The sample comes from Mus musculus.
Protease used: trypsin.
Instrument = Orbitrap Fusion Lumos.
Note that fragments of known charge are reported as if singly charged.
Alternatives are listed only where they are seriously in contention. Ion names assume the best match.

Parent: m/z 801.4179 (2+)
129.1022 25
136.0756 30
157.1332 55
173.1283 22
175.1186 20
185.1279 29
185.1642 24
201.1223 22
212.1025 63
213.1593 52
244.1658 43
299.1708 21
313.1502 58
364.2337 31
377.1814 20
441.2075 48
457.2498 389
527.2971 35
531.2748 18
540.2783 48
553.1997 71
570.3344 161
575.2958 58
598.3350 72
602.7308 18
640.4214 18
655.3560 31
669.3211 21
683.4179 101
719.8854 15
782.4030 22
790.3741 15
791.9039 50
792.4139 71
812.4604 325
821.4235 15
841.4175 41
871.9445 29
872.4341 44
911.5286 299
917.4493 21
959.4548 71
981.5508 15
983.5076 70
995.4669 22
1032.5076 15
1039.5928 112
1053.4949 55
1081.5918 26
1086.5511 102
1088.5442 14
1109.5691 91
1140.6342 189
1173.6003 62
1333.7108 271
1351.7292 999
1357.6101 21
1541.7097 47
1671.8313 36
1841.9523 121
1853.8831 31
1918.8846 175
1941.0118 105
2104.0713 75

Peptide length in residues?
Peptide length = 14 residues.

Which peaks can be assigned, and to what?
y1 175.1186, y4 457.2498, y5 570.3344, y6 683.4179, y7 812.4604, y8 911.5286, y9 1039.5928, y10 1140.6342, y12 1351.7292, y13++ 719.8854, b7 790.3741, y12-H2O 1333.7108, precursor-H2O++ 792.4139, internal PN 212.1025, internal PNT 313.1502, internal PNTQ 441.2075, internal PNTQV 540.2783, internal PNTQVE 669.3211, imm Y 136.0756

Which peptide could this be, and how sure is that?
1) YSPNTQVEILPQGR (99%)

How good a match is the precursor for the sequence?
The m/z calculates to 801.4177, so the error is +0.2 ppm.

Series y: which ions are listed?
y1, y4, y5, y6, y7, y8, y9, y10, y12 and y13.

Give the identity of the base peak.
m/z 1351.7292 is y12: the last 12 residues (PNTQVEILPQGR), charge 1+.

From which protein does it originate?
Macrophage-capping protein (Capg, P24452), residues 326 to 339.